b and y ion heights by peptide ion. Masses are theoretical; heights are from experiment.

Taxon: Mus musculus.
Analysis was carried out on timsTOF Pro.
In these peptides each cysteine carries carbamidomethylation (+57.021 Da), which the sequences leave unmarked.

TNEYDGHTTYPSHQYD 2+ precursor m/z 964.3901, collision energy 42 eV
297.108, int 8 "y2"; 345.140, int 66 "b3"; 425.167, int 21 "y3"; 508.204, int 21 "b4"; 562.226, int 94 "y4"
623.231, int 84 "b5"; 680.252, int 91 "b6"; 746.310, int 100 "y6"; 817.311, int 93 "b7"; 909.374, int 65 "y7"
918.359, int 21 "b8"; 1010.421, int 58 "y8"; 1019.406, int 43 "b9"

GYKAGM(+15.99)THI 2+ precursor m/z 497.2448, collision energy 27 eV
349.187, int 6 "b3"; 370.208, int 9 "y3"; 420.224, int 23 "b4"; 477.246, int 14 "b5"; 517.244, int 14 "y4"
574.265, int 45 "y5"; 624.281, int 8 "b6"; 645.302, int 100 "y6"; 725.329, int 9 "b7"; 773.397, int 32 "y7"
862.388, int 9 "b8"; 936.461, int 3 "y8"

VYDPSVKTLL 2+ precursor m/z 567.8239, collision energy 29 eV
378.166, int 46 "b3"; 474.329, int 34 "y4"; 475.219, int 24 "b4"; 573.397, int 27 "y5"; 660.429, int 44 "y6"
661.319, int 20 "b6"; 757.482, int 100 "y7"; 789.414, int 4 "b7"; 872.509, int 21 "y8"; 1003.546, int 19 "b9"
1035.572, int 16 "y9"

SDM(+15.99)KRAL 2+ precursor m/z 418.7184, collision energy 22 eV
350.102, int 41 "b3"; 359.240, int 52 "y3"; 487.335, int 100 "y4"; 634.298, int 46 "b5"; 634.370, int 38 "y5"
749.397, int 22 "y6"

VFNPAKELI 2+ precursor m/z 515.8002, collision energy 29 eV
361.187, int 55 "b3"; 374.229, int 42 "y3"; 502.324, int 27 "y4"; 573.361, int 34 "y5"; 657.372, int 47 "b6"
670.413, int 88 "y6"; 784.456, int 100 "y7"; 786.414, int 57 "b7"; 899.499, int 35 "b8"; 931.525, int 32 "y8"

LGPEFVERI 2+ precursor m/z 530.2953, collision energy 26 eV
397.208, int 44 "b4"; 417.246, int 93 "y3"; 516.314, int 72 "y4"; 544.277, int 42 "b5"; 643.345, int 50 "b6"
663.382, int 83 "y5"; 792.425, int 100 "y6"; 889.478, int 8 "y7"; 946.499, int 60 "y8"

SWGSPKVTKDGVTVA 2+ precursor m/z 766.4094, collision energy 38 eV
331.140, int 46 "b3"; 418.172, int 100 "b4"; 446.261, int 27 "y5"; 561.288, int 66 "y6"; 643.320, int 39 "b6"
689.383, int 68 "y7"; 742.388, int 43 "b7"; 790.430, int 66 "y8"; 843.436, int 41 "b8"; 889.499, int 39 "y9"
971.531, int 39 "b9"; 1086.558, int 34 "b10"

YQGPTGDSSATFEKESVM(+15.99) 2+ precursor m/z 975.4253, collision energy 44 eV
481.196, int 90 "y4"; 547.251, int 52 "b5"; 609.291, int 100 "y5"; 719.299, int 46 "b7"; 738.334, int 43 "y6"
885.402, int 58 "y7"; 986.450, int 62 "y8"; 1057.487, int 51 "y9"; 1065.448, int 25 "b11"

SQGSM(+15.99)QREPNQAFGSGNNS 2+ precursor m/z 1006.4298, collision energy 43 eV
507.187, int 70 "b5"; 535.211, int 100 "y6"; 682.279, int 88 "y7"; 753.316, int 91 "y8"; 791.346, int 59 "b7"
920.389, int 32 "b8"; 1017.442, int 45 "b9"; 1092.470, int 91 "y11"

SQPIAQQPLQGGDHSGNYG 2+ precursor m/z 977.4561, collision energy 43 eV
313.151, int 69 "b3"; 426.235, int 69 "b4"; 497.272, int 46 "b5"; 625.330, int 51 "b6"; 634.258, int 49 "y6"
753.389, int 100 "b7"; 806.306, int 91 "y8"; 863.328, int 49 "y9"; 991.386, int 45 "y10"; 1091.584, int 84 "b10"
1104.470, int 55 "y11"

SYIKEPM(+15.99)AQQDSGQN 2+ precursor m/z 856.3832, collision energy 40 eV
364.187, int 48 "b3"; 405.173, int 49 "y4"; 492.282, int 41 "b4"; 520.200, int 47 "y5"; 621.324, int 70 "b5"
648.258, int 89 "y6"; 718.377, int 67 "b6"; 776.317, int 51 "y7"; 847.354, int 37 "y8"; 865.412, int 100 "b7"
936.450, int 19 "b8"; 1064.508, int 19 "b9"; 1091.442, int 29 "y10"

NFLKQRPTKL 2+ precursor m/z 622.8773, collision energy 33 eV
361.245, int 27 "y3"; 375.203, int 65 "b3"; 458.297, int 79 "y4"; 503.298, int 32 "b4"; 614.398, int 61 "y5"
631.356, int 40 "b5"; 742.457, int 76 "y6"; 787.457, int 63 "b6"; 870.552, int 100 "y7"; 884.510, int 31 "b7"
983.636, int 32 "y8"; 985.558, int 14 "b8"